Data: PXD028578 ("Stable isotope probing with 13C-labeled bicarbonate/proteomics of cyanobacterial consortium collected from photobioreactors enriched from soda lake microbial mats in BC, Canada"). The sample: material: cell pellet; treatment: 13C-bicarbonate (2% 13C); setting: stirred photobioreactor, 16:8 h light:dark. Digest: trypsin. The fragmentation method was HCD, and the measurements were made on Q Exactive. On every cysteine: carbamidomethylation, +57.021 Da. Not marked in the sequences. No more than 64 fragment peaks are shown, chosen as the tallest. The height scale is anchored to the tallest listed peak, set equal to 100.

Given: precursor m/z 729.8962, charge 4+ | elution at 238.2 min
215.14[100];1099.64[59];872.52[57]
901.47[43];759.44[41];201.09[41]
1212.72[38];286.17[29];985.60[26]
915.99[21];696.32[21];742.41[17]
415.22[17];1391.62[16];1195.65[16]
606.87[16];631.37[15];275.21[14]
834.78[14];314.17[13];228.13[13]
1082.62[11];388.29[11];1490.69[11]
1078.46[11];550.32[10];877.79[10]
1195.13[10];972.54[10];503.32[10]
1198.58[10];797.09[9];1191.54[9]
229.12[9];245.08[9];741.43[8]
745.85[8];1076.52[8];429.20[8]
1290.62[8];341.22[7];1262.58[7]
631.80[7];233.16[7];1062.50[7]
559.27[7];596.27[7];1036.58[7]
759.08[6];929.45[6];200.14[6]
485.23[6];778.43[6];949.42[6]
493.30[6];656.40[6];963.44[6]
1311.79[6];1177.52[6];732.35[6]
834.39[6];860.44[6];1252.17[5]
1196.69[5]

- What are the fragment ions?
  275.21 y2 +KK
388.29 y3 +L
503.32 y4 +D
631.37 y5 +Q
759.44 y6 +Q
872.52 y7 +I
985.60 y8 +L
493.30 y8 2+
1099.64 y9 +N
550.32 y9 2+
1212.72 y10 +L
606.87 y10 2+
1311.79 y11 +V
656.40 y11 2+
778.43 y13 2+ +DE
915.99 y16 2+ +GFA
972.54 y17 2+ +L
1036.58 y18 2+ +K
1195.13 y21 2+ +DSD
797.09 y21 3+
834.78 y22 3+ +I
877.79 y23 3+ +E
901.47 y24 3+ +A
215.14 b2 +TL
286.17 b3 +A
415.22 b4 +E
741.43 y6-H2O
742.41 y6-NH3
1082.62 y9-NH3
200.14 internal-LN-CO
201.09 internal-AE
228.13 internal-LN
229.12 internal-ID
245.08 internal-DE
314.17 internal-LAE
341.22 internal-LNL
429.20 internal-AEID

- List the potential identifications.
  TLAEIDSDKLGFADEVLNLIQQDLKK
P(correct): 99%

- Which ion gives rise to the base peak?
  The identity of the m/z 215.14 peak is b2: the first 2 residues (TL), charge 1+.

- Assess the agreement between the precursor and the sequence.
  The theoretical value, m/z 729.8946, yields a relative error of +2.2 ppm.

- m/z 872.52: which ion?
  mz=872.52; ion=y7; description=the last 7 residues (IQQDLKK), charge 1+

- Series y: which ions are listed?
  y2, y3, y4, y5, y6, y7, y8, y9, y10, y11, y13, y16, y17, y18, y21, y22, y23 and y24.